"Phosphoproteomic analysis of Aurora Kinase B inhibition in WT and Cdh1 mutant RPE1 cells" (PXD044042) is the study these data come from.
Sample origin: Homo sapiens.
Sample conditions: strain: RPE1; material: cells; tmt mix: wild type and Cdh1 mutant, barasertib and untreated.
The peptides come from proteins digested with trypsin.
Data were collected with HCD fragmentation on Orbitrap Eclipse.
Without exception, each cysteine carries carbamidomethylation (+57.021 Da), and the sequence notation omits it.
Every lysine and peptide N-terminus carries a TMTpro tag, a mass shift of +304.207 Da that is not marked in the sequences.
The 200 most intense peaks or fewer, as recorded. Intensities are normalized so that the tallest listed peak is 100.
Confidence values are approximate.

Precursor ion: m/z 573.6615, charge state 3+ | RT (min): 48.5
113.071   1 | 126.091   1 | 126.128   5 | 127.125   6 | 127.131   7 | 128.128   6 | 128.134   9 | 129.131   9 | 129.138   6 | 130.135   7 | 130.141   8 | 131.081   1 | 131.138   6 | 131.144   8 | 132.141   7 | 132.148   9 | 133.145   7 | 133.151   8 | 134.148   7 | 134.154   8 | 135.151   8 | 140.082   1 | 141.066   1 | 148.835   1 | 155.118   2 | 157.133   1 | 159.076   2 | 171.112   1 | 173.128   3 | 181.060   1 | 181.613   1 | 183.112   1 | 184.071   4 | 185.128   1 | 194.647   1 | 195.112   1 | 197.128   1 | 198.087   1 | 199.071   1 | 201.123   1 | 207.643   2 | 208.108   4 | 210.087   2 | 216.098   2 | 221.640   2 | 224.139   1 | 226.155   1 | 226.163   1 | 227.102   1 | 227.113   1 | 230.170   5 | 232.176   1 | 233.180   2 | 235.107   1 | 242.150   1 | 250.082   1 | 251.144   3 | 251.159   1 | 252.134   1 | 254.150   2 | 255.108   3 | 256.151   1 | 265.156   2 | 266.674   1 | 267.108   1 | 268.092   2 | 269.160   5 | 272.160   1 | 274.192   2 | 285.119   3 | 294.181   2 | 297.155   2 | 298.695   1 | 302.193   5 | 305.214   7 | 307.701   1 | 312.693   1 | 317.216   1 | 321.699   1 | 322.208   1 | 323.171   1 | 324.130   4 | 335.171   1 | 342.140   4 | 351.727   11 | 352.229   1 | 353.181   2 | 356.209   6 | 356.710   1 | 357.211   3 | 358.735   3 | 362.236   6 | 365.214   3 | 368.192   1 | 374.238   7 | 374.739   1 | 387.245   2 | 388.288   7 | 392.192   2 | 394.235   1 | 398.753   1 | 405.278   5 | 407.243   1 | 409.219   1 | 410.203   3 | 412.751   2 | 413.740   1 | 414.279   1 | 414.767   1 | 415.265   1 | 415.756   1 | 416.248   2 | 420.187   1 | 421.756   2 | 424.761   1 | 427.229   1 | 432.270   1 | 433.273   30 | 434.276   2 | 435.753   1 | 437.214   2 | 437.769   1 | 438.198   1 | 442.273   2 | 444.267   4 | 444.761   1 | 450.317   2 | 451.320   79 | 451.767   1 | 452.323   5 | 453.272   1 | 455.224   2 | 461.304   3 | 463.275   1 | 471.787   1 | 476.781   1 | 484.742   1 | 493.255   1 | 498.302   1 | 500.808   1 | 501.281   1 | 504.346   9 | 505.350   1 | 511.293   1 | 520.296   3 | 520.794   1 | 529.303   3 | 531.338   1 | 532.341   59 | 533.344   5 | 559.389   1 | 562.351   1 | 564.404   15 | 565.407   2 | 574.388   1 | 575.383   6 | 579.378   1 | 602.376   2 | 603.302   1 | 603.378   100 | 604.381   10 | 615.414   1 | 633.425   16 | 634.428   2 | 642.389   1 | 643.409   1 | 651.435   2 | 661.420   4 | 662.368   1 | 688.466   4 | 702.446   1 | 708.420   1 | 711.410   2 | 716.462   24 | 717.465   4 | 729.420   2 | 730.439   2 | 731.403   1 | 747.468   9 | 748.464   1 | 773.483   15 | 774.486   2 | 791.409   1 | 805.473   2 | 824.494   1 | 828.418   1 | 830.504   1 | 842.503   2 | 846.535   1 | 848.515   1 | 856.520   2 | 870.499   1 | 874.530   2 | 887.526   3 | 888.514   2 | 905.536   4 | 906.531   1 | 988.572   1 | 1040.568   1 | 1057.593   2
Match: GAVALGTNS[Phospho]LK
Confidence in the match: very high, 99%
Monoisotopic mass: 1717.9625 Da
Backbone bonds with an ion: 10 of 10
Taxon: Homo sapiens
Annotation: 126.128 reporter ion, 127.125 reporter ion, 127.131 reporter ion, 128.128 reporter ion, 128.134 reporter ion, 129.131 reporter ion, 129.138 reporter ion, 130.135 reporter ion, 130.141 reporter ion, 131.081 int GT-CO, 131.138 reporter ion, 131.144 reporter ion, 132.141 reporter ion, 132.148 reporter ion, 133.145 reporter ion, 133.151 reporter ion, 134.148 reporter ion, 134.154 reporter ion, 135.151 reporter ion, 141.066 int GT-H2O, 157.133 int AL-CO, 159.076 int GT, 171.112 int AV, 185.128 int AL, 198.087 int TN-H2O, 216.098 int TN, 226.163 y1^2+, 242.150 int AVA, 254.150 int LGT-H2O, 272.160 int LGT, 274.192 y2-NH3^2+, 305.214 tag ion, 317.216 y3-H3PO4^2+, 362.236 b1, 374.238 y4-H3PO4^2+, 374.739 y4-H3PO4^2+ M+1, 405.278 a2, 424.761 y5-H3PO4^2+, 433.273 b2, 434.276 b2 M+1, 451.320 y1, 452.323 y1 M+1, 453.272 y6-H3PO4^2+, 493.255 y6-H2O^2+, 504.346 a3, 505.350 a3 M+1, 532.341 b3, 533.344 b3 M+1, 564.404 y2, 565.407 y2 M+1, 575.383 a4, 603.378 b4, 604.381 b4 M+1, 633.425 y3-H3PO4, 634.428 y3-H3PO4 M+1, 688.466 a5, 716.462 b5, 717.465 b5 M+1, 731.403 y3, 747.468 y4-H3PO4, 748.464 y4-H3PO4 M+1, 773.483 b6, 774.486 b6 M+1, 828.418 y4-NH3, 846.535 a7, 848.515 y5-H3PO4, 856.520 b7-H2O, 874.530 b7, 905.536 y6-H3PO4, 906.531 y6-H3PO4 M+1, 988.572 b8, 1057.593 b9-H3PO4